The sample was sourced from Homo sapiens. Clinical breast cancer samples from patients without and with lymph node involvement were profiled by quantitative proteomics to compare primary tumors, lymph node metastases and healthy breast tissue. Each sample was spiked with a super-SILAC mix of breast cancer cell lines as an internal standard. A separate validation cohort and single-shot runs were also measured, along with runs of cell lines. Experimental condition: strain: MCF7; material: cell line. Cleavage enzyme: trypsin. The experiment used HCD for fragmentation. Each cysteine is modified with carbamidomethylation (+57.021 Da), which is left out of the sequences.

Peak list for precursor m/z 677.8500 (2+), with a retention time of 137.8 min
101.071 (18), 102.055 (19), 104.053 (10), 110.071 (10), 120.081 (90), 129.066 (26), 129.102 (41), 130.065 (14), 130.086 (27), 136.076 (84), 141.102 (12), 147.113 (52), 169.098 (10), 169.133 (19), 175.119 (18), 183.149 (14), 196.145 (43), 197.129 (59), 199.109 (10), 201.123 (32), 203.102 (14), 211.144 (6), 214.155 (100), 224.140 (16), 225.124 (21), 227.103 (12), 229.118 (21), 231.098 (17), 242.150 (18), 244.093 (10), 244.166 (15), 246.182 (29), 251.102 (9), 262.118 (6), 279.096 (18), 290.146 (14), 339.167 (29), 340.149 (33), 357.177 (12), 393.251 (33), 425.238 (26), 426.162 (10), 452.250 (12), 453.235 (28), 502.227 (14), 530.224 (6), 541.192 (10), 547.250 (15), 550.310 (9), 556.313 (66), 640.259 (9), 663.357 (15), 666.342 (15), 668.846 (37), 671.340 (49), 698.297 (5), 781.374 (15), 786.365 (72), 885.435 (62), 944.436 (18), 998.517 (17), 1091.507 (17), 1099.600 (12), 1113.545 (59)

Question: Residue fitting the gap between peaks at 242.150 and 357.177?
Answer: The two peaks differ by 115.027; this matches aspartate (D), residue mass 115.027.

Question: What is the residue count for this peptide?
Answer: 11 amino acid residues.

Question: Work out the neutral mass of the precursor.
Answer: Neutral mass: 1353.685 Da; formula: (m/z − 1.00728) × 2.

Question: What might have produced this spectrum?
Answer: QIDLVDN[+0.9840]YFVK (99%)

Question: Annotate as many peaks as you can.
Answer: a2 (214.155), imm(F) (120.081), imm(Y) (136.076), y6 (786.365), y4 (556.313), y7 (885.435), y9 (1113.545), y1 (147.113), y5 (671.340), y1-H2O (129.102), p-H2O++ (668.846), y3 (393.251), b3-NH3 (340.149), internal ID-CO (201.123), b3-H2O (339.167), y2 (246.182), b4-NH3 (453.235), y1-NH3 (130.086), internal ID (229.118), b2-NH3 (225.124), a1 (101.071), b2 (242.150), internal N[+0.9840]Y (279.096), b8-H2O (944.436), y8 (998.517), b9-H2O (1091.507), b2-H2O (224.140), b6-H2O (666.342), b7-H2O (781.374), b3 (357.177), b4-H2O (452.250), internal DN[+0.9840]YF (541.192), internal N[+0.9840]Y-CO (251.102)

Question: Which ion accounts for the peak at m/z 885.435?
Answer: The m/z 885.435 peak is y7, meaning the last 7 residues (VDNYFVK), charge 1+.